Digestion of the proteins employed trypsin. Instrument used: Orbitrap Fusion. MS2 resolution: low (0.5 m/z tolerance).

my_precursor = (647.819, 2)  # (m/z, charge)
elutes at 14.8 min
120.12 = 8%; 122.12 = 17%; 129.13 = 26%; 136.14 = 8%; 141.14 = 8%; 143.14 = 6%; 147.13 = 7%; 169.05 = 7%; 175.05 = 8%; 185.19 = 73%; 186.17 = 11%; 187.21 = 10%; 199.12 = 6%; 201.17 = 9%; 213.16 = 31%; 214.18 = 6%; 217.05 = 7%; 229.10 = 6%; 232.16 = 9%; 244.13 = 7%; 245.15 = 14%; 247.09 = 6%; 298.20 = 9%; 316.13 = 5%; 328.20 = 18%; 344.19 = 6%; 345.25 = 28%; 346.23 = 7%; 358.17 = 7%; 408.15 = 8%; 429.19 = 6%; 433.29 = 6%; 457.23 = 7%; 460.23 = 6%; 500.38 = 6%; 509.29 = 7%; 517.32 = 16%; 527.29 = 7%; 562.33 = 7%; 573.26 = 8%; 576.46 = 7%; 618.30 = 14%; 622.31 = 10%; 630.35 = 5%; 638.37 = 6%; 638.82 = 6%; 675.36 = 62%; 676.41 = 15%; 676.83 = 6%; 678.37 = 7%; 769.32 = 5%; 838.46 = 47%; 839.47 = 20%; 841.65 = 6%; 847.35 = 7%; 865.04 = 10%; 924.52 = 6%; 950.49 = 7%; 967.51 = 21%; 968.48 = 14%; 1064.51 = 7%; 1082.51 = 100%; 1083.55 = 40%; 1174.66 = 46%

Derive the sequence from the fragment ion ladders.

Since the precursor at m/z 647.819 has charge 2+, its neutral mass is 1293.623 Da.

In the y series, reading runs from the C-terminus and begins at water plus a proton (19.018):
y1 175.05: +156.03 = R
y2 232.16: +57.11 = G
y3 345.25: +113.09 = L/I
y4 460.23: +114.98 = D
y5 517.32: +57.09 = G
y6 618.30: +100.98 = T
y7 675.36: +57.06 = G
y8 838.46: +163.10 = Y
y9 967.51: +129.05 = E
y10 1082.51: +115.00 = D
Gap between the last y ion and the whole peptide (MH+): 212.12 = a gap, perhaps D + P, or L/I + V

b ladder, starting at 1.007 for a proton, read from the N-terminus:
b2 213.16: +212.15 = a gap, perhaps D + P, or L/I + V
b3 328.20: +115.04 = D
b4 457.23: +129.03 = E

Sequence with mass gaps: {212.15}DEYGTGDLGR. Any L could be I.

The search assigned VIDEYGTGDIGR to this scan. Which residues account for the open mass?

The gap of 212.15 is VI, calculated 212.152.
Calculated mass 1293.620 Da; observed 1293.623 Da.

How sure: very strong, 99%
Fragment ions: 136.14 (immonium Y), 175.05 (y1), 185.19 (a2), 213.16 (b2), 232.16 (y2), 328.20 (b3), 345.25 (y3), 429.19 (a4), 457.23 (b4), 460.23 (y4), 517.32 (y5), 618.30 (y6), 638.82 (precursor-H2O++), 675.36 (y7), 676.41 (y7 13C), 838.46 (y8), 839.47 (y8 13C), 967.51 (y9), 968.48 (y9 13C), 1064.51 (y10-H2O), 1082.51 (y10), 1083.55 (y10 13C)